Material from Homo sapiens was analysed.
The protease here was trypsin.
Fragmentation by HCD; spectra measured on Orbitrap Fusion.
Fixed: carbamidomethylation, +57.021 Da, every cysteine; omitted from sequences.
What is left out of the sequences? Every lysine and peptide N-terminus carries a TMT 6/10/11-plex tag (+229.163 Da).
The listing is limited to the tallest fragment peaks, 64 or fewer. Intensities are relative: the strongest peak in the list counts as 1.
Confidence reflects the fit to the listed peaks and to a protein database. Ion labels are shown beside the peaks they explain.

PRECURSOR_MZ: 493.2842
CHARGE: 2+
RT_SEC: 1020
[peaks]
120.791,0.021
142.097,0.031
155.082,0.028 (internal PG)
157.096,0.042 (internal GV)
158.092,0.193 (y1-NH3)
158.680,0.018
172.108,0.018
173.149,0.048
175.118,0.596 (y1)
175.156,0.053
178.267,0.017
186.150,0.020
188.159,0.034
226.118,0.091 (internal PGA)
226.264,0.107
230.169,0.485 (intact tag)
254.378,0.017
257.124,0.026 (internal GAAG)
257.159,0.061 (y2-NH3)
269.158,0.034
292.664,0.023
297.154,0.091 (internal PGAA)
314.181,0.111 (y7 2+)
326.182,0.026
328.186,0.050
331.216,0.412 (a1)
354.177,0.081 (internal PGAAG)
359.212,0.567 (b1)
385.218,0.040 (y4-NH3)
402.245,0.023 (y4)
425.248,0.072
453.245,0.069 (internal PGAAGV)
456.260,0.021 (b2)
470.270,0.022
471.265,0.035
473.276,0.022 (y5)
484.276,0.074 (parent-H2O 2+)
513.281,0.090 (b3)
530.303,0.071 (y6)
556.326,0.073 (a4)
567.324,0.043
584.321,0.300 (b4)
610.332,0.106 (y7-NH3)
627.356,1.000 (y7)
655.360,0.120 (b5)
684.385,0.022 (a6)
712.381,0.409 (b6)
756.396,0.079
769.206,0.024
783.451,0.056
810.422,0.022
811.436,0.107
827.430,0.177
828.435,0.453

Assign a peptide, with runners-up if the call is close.
EPGAAGVR
Confidence: 99%
Alternatives: none close